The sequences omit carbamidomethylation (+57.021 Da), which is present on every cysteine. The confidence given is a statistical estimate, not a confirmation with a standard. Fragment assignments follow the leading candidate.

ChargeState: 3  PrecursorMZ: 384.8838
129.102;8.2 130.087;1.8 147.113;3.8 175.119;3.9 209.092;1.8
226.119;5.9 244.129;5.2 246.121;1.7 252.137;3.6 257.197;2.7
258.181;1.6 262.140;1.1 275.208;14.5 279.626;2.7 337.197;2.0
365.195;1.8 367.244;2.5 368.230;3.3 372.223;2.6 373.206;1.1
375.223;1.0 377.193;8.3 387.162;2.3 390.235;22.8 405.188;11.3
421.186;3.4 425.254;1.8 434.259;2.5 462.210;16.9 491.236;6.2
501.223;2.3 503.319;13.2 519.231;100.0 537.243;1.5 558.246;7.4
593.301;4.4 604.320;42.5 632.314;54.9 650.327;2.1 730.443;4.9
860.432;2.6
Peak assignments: 147.113 y1 +K | 275.208 y2 +K | 390.235 y3 +N[Deamidated] | 503.319 y4 +I | 730.443 y7 +GGL | 434.259 y8 2+ +H | 537.243 b6 | 650.327 b7 +L | 129.102 y1-H2O | 130.087 y1-NH3 | 257.197 y2-H2O | 258.181 y2-NH3 | 372.223 y3-H2O | 373.206 y3-NH3 | 405.188 b4-H2O | 462.210 b5-H2O | 519.231 b6-H2O | 632.314 b7-H2O | 860.432 b9-H2O | 244.129 internal N[Deamidated]K | 365.195 internal HGGL
Possible peptides:
1) EGVHGGLIN[Deamidated]KK: 0.99
Mods: deamidation on N9
Formula: C50H85N15O16
Theoretical neutral mass: 1151.6299 Da
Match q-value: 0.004
Measured neutral mass: 1151.630 Da
Residues whose order the peaks leave open: E1-V3

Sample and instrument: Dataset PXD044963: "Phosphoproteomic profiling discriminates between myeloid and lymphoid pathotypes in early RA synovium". Origin (species): Homo sapiens. Recorded for this sample: material: synovial tissue biopsy; clinical group: rheumatoid arthritis, lymphoid pathotype; treatment: none (treatment-naive); extract: total proteome. Digest: trypsin. Instrument used: Q Exactive.